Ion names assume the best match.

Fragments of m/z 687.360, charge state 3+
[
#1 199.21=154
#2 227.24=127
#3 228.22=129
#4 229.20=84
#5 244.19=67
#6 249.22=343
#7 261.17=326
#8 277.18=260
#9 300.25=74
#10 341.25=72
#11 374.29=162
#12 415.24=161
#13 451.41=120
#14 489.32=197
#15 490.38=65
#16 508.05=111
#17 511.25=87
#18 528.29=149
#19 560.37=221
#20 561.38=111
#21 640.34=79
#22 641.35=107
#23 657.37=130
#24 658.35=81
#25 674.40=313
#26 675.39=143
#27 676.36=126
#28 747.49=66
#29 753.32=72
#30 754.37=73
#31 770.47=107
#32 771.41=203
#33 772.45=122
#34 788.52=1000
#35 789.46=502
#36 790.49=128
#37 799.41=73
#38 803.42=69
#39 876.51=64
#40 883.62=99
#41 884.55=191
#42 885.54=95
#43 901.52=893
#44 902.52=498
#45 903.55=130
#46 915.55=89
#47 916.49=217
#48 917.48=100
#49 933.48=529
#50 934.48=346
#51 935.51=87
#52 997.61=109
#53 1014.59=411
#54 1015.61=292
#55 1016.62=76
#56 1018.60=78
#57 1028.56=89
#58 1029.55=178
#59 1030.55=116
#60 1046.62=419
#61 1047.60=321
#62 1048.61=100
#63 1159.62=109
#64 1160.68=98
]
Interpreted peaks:
261.17 y2+
374.29 y3+
489.32 y4+
560.37 y5+
674.40 y6+
788.52 y7+
901.52 y8+
451.41 y8++
1014.59 y9+
508.05 y9++
277.18 b2+
747.49 b7+
876.51 b8+
933.48 b9+
1046.62 b10+
1159.62 b11+
244.19 y2-NH3+
771.41 y7-NH3+
997.61 y9-NH3+
916.49 b9-NH3+
1028.56 b10-H2O+
1029.55 b10-NH3+
249.22 a2+
1018.60 a10+
657.37 y12++ or y6-NH3+
883.62 y17-H2O++ or y8-H2O+
490.38 y4+ M+1
675.39 y6+ M+1
772.45 y7-NH3+ M+1
789.46 y7+ M+1
902.52 y8+ M+1
917.48 b9-NH3+ M+1
934.48 b9+ M+1
1015.61 y9+ M+1
1030.55 b10-NH3+ M+1
1047.60 b10+ M+1
1160.68 b11+ M+1
Rank 1: YLLNGDAEGIILNNADINK
Certainty: very strong
Other possibilities: none close
Molecular formula: C90H146N24O31
Theoretical neutral mass: 2059.0586 Da
Share of listed intensity explained: 77%
Bond coverage: 12 of 18
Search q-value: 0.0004
Taxon: Ruminiclostridium cellulolyticum
Precursor neutral mass: 2059.058 Da

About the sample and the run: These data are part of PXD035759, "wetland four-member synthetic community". Digestion protease: trypsin. Spectra were acquired by HCD fragmentation; the instrument was LTQ Orbitrap Elite. Fragments were measured at unit resolution, so match them within 0.5 m/z.